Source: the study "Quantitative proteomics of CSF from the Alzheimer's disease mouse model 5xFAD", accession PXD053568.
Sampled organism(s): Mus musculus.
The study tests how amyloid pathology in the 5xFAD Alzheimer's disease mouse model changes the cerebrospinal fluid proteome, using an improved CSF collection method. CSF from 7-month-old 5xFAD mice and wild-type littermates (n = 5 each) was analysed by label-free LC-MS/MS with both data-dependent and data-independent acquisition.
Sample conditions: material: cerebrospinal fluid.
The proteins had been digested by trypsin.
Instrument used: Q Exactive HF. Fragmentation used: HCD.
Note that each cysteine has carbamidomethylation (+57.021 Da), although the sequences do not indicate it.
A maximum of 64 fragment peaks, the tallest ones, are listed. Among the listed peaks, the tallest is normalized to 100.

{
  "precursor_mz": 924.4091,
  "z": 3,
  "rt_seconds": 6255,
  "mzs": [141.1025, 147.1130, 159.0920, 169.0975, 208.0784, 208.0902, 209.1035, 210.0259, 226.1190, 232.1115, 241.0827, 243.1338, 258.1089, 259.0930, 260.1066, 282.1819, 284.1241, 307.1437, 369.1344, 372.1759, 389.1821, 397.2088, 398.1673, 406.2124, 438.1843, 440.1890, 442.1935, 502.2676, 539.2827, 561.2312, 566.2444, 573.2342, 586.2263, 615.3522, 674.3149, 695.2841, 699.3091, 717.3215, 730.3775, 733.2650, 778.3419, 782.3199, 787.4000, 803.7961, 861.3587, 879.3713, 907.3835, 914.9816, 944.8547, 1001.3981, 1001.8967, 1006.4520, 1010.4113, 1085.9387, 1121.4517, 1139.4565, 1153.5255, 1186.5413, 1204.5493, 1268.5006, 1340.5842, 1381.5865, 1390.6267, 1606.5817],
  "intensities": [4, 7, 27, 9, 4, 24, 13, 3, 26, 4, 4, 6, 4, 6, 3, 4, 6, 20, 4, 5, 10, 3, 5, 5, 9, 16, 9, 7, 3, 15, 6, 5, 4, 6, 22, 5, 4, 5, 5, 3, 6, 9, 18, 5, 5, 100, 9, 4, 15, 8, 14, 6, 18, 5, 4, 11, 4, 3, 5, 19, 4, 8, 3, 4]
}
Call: GDPQYLLDSNTWIEEMPSEQMCK
Confidence in the match: 0.99
Alternative assignments: none
Monoisotopic mass: 2770.1925 Da
Error: +4.7 ppm
Matched intensity: 71%
Bonds covered: 16 of 22
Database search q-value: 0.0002
Measured neutral mass: 2770.205 Da
Order not shown by the fragments: G1-Q4, D8-T11
Peak identities: 147.11 (y1), 307.14 (y2), 438.18 (y3), 566.24 (y4), 695.28 (y5), 782.32 (y6), 879.37 (y7), 440.19 (y7(2+)), 1010.41 (y8), 1139.46 (y9), 1268.50 (y10), 1381.59 (y11), 398.17 (b4), 561.23 (b5), 674.31 (b6), 787.40 (b7), 1204.55 (b11), 1390.63 (b12), 861.36 (y7-18), 1121.45 (y9-18), 1186.54 (b11-18), 226.12 (internal PQ), 232.11 (internal QM-28), 241.08 (internal EE-18), 243.13 (internal IE), 258.11 (internal EQ), 259.09 (internal EE), 260.11 (internal QM), 372.18 (internal IEE), 389.18 (internal PQY), 442.19 (internal PSEQ), 502.27 (internal PQYL), 573.23 (internal PSEQM), 615.35 (internal PQYLL), 730.38 (internal PQYLLD), 733.27 (internal PSEQMC), 159.09 (imm. W)